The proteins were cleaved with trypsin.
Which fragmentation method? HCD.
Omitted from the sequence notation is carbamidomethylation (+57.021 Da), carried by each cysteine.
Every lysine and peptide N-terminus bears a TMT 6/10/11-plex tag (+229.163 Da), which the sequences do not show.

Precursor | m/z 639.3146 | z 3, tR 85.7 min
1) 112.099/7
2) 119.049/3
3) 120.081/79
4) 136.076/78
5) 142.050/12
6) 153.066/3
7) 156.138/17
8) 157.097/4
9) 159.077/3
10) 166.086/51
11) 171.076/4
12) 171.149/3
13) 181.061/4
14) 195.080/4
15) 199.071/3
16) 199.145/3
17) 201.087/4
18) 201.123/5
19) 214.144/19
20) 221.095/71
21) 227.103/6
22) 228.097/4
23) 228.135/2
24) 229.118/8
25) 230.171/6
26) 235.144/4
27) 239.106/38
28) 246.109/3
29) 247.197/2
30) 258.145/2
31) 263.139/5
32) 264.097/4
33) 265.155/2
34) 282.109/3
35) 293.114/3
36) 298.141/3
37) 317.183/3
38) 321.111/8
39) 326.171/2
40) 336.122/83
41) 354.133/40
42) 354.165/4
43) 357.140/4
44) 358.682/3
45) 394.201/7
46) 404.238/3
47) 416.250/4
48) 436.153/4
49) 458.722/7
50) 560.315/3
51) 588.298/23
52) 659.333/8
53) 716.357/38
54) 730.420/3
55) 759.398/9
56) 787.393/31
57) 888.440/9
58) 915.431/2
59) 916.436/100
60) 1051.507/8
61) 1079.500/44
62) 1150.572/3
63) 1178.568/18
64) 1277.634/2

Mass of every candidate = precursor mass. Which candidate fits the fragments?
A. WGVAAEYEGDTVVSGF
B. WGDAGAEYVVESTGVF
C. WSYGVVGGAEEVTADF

The answer is WGDAGAEYVVESTGVF, option B.

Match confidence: firm
Fragment ions: 166.086 y1; 265.155 y2; 416.250 b1; 588.298 b3; 659.333 b4; 716.357 b5; 787.393 b6; 916.436 b7; 1079.500 b8; 1178.568 b9; 1277.634 b10; 759.398 a6; 888.440 a7; 1051.507 a8; 1150.572 a9; 157.097 internal-GV; 159.077 internal-TG; 171.149 internal-VV-CO; 199.145 internal-VV; 201.087 internal-AE; 201.123 internal-VE-CO; 228.097 internal-STG-H2O; 229.118 internal-VE; 235.144 internal-YV-CO; 246.109 internal-STG; 258.145 internal-TGV; 263.139 internal-YV; 293.114 internal-EY; 120.081 immonium F; 136.076 immonium Y; 230.171 cleaved tag